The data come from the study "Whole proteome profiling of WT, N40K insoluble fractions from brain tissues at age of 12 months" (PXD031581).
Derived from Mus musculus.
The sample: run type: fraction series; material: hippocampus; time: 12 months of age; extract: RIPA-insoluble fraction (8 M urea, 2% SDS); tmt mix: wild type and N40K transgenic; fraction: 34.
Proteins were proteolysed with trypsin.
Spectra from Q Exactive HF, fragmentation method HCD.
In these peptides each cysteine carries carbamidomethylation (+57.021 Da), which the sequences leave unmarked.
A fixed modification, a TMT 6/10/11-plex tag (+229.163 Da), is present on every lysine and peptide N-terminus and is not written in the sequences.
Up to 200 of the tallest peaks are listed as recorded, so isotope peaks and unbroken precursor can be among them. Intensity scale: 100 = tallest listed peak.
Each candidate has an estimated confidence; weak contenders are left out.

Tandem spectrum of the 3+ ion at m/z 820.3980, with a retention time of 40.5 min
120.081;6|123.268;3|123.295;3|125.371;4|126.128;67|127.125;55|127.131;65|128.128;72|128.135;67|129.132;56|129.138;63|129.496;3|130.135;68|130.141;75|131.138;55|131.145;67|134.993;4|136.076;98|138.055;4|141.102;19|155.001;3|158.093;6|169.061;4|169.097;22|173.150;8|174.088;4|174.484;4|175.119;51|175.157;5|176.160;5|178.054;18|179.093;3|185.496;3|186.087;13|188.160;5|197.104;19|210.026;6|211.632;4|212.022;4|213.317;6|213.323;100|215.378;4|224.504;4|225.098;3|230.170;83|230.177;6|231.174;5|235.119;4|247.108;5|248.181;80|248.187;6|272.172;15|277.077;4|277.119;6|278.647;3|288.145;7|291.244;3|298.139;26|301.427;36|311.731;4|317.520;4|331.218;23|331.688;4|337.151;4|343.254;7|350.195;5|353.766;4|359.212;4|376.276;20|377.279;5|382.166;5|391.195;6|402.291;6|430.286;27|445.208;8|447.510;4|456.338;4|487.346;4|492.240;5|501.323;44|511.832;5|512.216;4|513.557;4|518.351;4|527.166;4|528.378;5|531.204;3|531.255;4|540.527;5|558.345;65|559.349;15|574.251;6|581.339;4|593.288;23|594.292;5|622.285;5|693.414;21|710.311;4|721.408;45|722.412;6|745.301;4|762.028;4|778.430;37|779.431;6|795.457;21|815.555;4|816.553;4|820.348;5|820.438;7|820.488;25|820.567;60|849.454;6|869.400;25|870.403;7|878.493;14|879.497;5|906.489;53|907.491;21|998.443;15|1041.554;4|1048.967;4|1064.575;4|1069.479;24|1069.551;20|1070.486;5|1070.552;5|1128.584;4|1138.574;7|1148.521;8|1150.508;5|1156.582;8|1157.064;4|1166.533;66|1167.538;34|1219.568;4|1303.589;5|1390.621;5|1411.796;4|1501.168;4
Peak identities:
imm F	120.081
tag reporter	126.128
tag reporter	127.125
tag reporter	127.131
tag reporter	128.128
tag reporter	128.135
tag reporter	129.132
tag reporter	129.138
tag reporter	130.135
tag reporter	130.141
tag reporter	131.138
tag reporter	131.145
imm Y	136.076
internal-PA-CO	141.102
y1-NH3	158.093
internal-PA	169.097
y1	175.119
internal-GQ	186.087
internal-SH-CO	197.104
internal-SH	225.098
tag ion	230.170
tag ion iso1	231.174
internal-HP	235.119
internal-EF	277.119
y5-H2O^2+	288.145
internal-PAE	298.139
b1	331.218
y3	391.195
a2	402.291
b2	430.286
internal-PAEF	445.208
y4	492.240
b3	501.323
internal-YGQY	512.216
b4	558.345
b4 iso1	559.349
internal-PAEFE	574.251
y5	593.288
y5 iso1	594.292
a5	693.414
b5	721.408
b5 iso1	722.412
b6	778.430
b6 iso1	779.431
y7	869.400
y7 iso1	870.403
a7	878.493
a7 iso1	879.497
b7	906.489
b7 iso1	907.491
y8	998.443
a8	1041.554
y9	1069.479
b8	1069.551
y9 iso1	1070.486
b8 iso1	1070.552
a9	1128.584
b9-H2O	1138.574
y10-H2O	1148.521
b9	1156.582
y10	1166.533
y10 iso1	1167.538
y11	1303.589
y12	1390.621
Rank 1: TVAGYGQYSHPAEFETTSER
Est. probability: 99%
Molecular formula: C105[13C]4H160N27[15N]O37; Theoretical neutral mass: 2458.1604 Da; Bonds covered: 17 of 19; Protein: Ephrin type-B receptor 3 (Ephb3, P54754); Protein positions: 522-541; Order not shown by the fragments: F14-E15, S18-E19